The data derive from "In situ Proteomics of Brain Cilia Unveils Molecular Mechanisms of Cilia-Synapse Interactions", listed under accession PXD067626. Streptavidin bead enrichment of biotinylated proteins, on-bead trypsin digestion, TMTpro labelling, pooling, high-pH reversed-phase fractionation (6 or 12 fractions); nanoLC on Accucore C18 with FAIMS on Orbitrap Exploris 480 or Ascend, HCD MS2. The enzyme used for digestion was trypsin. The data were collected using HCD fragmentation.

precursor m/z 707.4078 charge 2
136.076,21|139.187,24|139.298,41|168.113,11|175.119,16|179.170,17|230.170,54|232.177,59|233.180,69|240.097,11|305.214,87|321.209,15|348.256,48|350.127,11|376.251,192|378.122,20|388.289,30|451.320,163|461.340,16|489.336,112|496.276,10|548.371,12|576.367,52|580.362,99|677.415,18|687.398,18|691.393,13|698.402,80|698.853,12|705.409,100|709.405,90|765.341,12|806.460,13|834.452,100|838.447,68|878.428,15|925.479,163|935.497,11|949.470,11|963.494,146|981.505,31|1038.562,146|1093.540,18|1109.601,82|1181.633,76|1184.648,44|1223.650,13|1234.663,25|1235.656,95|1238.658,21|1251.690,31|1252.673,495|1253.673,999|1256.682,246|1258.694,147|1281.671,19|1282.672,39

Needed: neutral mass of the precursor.
It comes to 1412.801 Da, via (m/z − 1.00728) × 2.

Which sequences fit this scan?
1. (tmtpro)-ALSEEEK(tmtpro) 99%

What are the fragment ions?
cleaved tag 305.21, a1 348.26, b1 376.25, y1 451.32, a2 461.34, b2 489.34, a3 548.37, b3 576.37, y2 580.36, a4 677.42, b4-H2O 687.40, y3-H2O 691.39, precursor-H2O++ 698.40, b4 705.41, y3 709.41, a5 806.46, b5 834.45, y4 838.45, y5 925.48, a6 935.50, b6 963.49, y6 1038.56

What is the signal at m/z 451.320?
The peak at m/z 451.320 is assigned to y1, which represents the last residue (K), charge 1+.

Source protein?
Importin-11 (Ipo11, Q8K2V6), residues 81 to 87 (not unique: other genes encoding it, 1).

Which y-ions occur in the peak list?
y1, y2, y3, y4, y5 and y6.